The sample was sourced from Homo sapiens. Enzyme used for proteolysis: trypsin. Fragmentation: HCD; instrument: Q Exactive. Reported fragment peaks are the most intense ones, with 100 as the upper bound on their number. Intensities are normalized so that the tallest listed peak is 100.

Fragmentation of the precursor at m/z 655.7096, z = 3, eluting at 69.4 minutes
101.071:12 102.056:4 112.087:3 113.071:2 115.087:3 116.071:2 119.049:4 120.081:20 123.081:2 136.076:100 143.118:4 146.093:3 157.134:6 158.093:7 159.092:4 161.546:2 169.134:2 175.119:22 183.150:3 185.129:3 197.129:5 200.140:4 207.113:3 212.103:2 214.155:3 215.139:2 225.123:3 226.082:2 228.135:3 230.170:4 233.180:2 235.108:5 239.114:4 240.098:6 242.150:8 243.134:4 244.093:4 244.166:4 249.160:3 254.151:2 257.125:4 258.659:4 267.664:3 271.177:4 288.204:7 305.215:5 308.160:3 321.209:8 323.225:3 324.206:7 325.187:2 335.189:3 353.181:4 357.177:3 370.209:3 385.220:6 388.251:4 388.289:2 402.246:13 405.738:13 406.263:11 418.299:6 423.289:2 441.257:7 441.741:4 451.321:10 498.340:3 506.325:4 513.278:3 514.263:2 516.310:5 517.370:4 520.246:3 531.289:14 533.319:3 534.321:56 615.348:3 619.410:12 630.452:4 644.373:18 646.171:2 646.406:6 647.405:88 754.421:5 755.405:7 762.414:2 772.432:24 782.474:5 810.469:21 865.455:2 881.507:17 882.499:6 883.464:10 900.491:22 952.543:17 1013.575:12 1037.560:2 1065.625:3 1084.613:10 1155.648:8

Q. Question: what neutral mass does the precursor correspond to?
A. 1964.107 Da, where the mass equals 3 times (m/z − 1.00728).

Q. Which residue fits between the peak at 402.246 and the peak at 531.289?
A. Gap of 129.043 observed, consistent with residue mass 129.043 for glutamate (E).

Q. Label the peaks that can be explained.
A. 175.119: y1, 288.204: y2, 402.246: y3, 531.289: y4, 644.373: y5, 772.432: y6, 900.491: y7, 1013.575: y8, 1084.613: y9, 1155.648: y10, 406.263: b1, 534.321: b2, 647.405: b3, 810.469: b4, 881.507: b5, 952.543: b6, 1065.625: b7, 158.093: y1-NH3, 271.177: y2-NH3, 385.220: y3-NH3, 513.278: y4-H2O, 514.263: y4-NH3, 754.421: y6-H2O, 755.405: y6-NH3, 883.464: y7-NH3, 441.741: y7-H2O++, 516.310: b2-H2O, 506.325: a2, 619.410: a3, 782.474: a4, 157.134: internal AL-CO, 185.129: internal AL, 200.140: internal NL-CO, 207.113: internal YA-CO, 214.155: internal QL-CO, 215.139: internal IE-CO, 225.123: internal IE-H2O, 226.082: internal EN-H2O, 228.135: internal NL, 235.108: internal YA, 242.150: internal QL, 243.134: internal IE, 244.093: internal EN, 257.125: internal QQ, 357.177: internal IEN, 370.209: internal LQQ, 101.071: immonium Q, 102.056: immonium E, 112.087: immonium R-NH3, 136.076: immonium Y, 305.215: cleaved tag

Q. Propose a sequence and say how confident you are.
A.
- (tmtpro)-TQLYAALQQIENLR (prob. 99%)

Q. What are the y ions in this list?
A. y1, y2, y3, y4, y5, y6, y7, y8, y9 and y10.

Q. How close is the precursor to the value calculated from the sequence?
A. We calculate m/z 655.7078, so the error is +2.7 ppm.

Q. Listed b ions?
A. b1, b2, b3, b4, b5, b6 and b7.

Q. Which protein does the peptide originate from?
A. Centrosomal protein of 128 kDa (CEP128, Q6ZU80), residues 530 to 543.